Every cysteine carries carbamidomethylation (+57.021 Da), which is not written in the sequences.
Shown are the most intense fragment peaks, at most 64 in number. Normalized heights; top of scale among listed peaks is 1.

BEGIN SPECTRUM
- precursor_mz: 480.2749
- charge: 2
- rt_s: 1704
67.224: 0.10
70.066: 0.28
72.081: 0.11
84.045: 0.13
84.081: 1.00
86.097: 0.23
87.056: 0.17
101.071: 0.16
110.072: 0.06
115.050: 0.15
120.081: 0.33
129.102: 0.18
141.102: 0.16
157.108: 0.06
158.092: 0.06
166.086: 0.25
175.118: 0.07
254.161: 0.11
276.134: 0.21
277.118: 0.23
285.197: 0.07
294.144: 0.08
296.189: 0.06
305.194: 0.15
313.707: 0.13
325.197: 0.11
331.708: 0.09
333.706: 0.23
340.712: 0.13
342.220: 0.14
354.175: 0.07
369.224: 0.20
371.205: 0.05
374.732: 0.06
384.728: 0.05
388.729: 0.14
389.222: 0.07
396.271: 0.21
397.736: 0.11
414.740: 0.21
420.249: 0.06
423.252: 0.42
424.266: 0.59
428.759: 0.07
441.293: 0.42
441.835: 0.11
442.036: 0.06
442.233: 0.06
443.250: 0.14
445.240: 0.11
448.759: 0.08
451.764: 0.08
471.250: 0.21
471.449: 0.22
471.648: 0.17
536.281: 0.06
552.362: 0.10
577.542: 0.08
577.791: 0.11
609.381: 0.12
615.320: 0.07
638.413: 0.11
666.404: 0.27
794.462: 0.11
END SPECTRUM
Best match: RPAVK[GG]QF (98%)
Modifications: a diglycine remnant of ubiquitin on K5
Molecular formula: C43H70N14O11
Theoretical neutral mass: 958.5348 Da
Explained intensity: 38%
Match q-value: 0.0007
Neutral mass: 958.535 Da
Specificity: one end was not made by the enzyme
Residues whose order the peaks leave open: R1-P2
Annotation:
166.09  y1
294.14  y2
536.28  y3
254.16  b2
325.20  b3
424.27  b4
666.40  b5
333.71  b5++
794.46  b6
397.74  b6++
276.13  y2-H2O
277.12  y2-NH3
388.73  b6-H2O++
389.22  b6-NH3++
396.27  a4
638.41  a5
70.07  Imm-P
72.08  Imm-V
84.05  Imm-Q-NH3
101.07  Imm-Q
120.08  Imm-F

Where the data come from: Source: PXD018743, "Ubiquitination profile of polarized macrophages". Material from Mus musculus was analysed. Sample details: material: macrophages; treatment: vehicle (PBS); extract: K-ε-GG ubiquitin remnant peptide enrichment. The protease here was trypsin. Peptides were fragmented with HCD and the spectra were recorded on Q Exactive.